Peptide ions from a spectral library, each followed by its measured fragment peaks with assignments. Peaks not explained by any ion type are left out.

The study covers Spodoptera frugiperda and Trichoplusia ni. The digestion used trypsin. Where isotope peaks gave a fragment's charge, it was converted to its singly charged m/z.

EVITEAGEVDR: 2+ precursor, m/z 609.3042
158.093 30 y1-NH3
175.119 314 y1
185.165 151 VI-CO internal
187.072 36 GE internal
187.144 72 IT-CO internal
197.129 79 IT-H2O internal
201.124 999 a2
203.103 50 TE-CO internal
211.108 107 b2-H2O
213.087 46 TE-H2O internal
213.160 60 VI internal
215.139 94 IT internal
229.119 366 b2
231.098 87 TE internal
258.109 46 EAG internal
290.146 39 y2
314.208 88 a3
324.192 42 b3-H2O
342.203 30 b3
372.185 29 y3-NH3
389.214 94 y3
425.241 53 b4-H2O
518.257 28 y4
575.279 237 y5
646.316 417 y6
757.346 54 y7-H2O
775.358 265 y7
876.406 532 y8
989.491 257 y9
How sure: very strong, 99%

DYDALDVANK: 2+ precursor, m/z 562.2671
129.102 224 y1-H2O
130.086 113 y1-NH3
136.076 840 immonium Y
147.113 174 y1
157.133 55 AL-CO internal
171.113 39 VA internal
185.128 40 AL internal
187.071 54 DA internal
201.123 61 LD-CO internal
215.102 38 DV internal
229.117 41 LD internal
244.128 46 y2-NH3
251.103 999 a2
261.156 155 y2
279.098 156 b2
300.154 79 DAL internal
332.193 152 y3
394.124 127 b3
415.182 92 DALD internal
431.262 82 y4
546.289 85 y5
659.368 83 y6
730.407 70 y7
845.443 126 y8
How sure: very strong, 99%

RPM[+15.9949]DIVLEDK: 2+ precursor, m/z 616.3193
129.102 881 y1-H2O
130.086 610 y1-NH3
147.113 922 y1
244.129 146 y2-H2O
245.113 108 y2-NH3
262.140 999 y2
373.171 315 y3-H2O
391.182 146 y3
452.225 222 b4-CH4SO
504.267 173 y4
516.223 224 b4
565.312 76 b5-CH4SO
601.313 82 a5
629.308 231 b5
664.378 255 b6-CH4SO
700.383 127 a6
728.375 541 b6
777.462 244 b7-CH4SO
813.466 119 a7
841.462 233 b7
906.504 431 b8-CH4SO
970.502 194 b8
1021.531 385 b9-CH4SO
1085.531 120 b9
How sure: very strong, 99%